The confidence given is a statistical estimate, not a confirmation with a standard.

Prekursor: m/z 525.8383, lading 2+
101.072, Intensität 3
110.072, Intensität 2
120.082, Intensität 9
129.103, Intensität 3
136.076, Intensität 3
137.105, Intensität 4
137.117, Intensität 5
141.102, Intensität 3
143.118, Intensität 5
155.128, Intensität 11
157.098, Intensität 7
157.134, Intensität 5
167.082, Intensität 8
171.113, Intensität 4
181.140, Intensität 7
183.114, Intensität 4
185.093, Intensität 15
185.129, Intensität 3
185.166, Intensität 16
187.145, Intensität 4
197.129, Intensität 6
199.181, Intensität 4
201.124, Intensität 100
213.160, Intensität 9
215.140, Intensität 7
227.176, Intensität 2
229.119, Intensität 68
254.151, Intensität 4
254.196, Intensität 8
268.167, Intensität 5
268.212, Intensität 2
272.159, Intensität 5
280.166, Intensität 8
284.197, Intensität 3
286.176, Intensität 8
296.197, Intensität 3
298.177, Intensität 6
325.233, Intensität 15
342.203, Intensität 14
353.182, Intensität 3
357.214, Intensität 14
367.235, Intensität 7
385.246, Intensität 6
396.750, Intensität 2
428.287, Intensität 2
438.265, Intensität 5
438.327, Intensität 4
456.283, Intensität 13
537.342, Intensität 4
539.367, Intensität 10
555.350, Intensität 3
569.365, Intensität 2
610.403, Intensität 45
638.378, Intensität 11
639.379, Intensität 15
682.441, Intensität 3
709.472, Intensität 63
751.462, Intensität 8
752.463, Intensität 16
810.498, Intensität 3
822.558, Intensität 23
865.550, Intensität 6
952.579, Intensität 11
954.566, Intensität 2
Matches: {"DLIVATIAVK(+8.01)": "99%"}
Elemental formula: C42[13C]6H87N9[15N]2O14
Error: +4.2 ppm
Bonds covered: 7 of 9
From protein: Bifunctional purine biosynthesis protein ATIC (ATIC, P31939)
Location: 417-426
Organism: Homo sapiens
Precursor neutral mass: 1049.662 Da
Order taken from the database: D1-L2, T6-I7
Peak annotations:
  137.117 y1-H2O
  143.118 internal-VA-CO
  155.128 y1
  157.134 internal-IA-CO
  171.113 internal-VA
  185.129 internal-IA
  185.166 internal-IV-CO
  187.145 internal-TI-CO
  197.129 internal-TI-H2O
  199.181 internal-LI-CO
  201.124 a2
  213.160 internal-IV
  215.140 internal-TI
  227.176 internal-LI
  229.119 b2
  254.151 internal-VAT-H2O
  254.196 y2
  268.167 internal-ATI-H2O
  272.159 internal-VAT
  284.197 internal-IVA
  286.176 internal-ATI
  325.233 y3
  342.203 b3
  357.214 internal-ATIA
  385.246 internal-IVAT
  539.367 y5
  610.403 y6
  709.472 y7
  822.558 y8

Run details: Organism: Homo sapiens. Recorded for this sample: strain: SNU-16; material: cells; health: stomach cancer; fraction: fraction 6. Peptides were produced with trypsin as the protease. Fragmentation by HCD; spectra measured on Q Exactive.